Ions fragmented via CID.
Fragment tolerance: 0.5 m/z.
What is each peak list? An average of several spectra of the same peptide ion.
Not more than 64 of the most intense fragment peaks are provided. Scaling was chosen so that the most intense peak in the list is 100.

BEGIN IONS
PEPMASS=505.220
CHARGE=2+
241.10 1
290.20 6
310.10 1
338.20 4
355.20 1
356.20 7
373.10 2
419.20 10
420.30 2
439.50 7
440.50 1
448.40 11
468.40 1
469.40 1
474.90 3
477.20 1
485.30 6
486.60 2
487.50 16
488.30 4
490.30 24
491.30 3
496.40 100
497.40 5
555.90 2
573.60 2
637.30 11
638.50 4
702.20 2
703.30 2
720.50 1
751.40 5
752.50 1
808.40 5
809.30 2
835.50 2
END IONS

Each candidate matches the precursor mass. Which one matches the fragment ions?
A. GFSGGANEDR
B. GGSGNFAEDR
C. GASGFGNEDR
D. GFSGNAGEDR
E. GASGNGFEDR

Candidate B: GGSGNFAEDR. Counting the matched b and y ions gives 5 for A, 11 for B, 6 for C, 5 for D and 5 for E.

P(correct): 0.99
Explained peaks: {"290.20": "y2", "419.20": "y3", "490.30": "y4", "637.30": "y5", "751.40": "y6", "808.40": "y7", "448.40": "y8++", "355.20": "b5-H2O", "356.20": "b5-NH3", "496.40": "parent-H2O++", "420.30": "y3 M+1", "491.30": "y4 M+1", "752.50": "y6 M+1", "809.30": "y7 M+1"}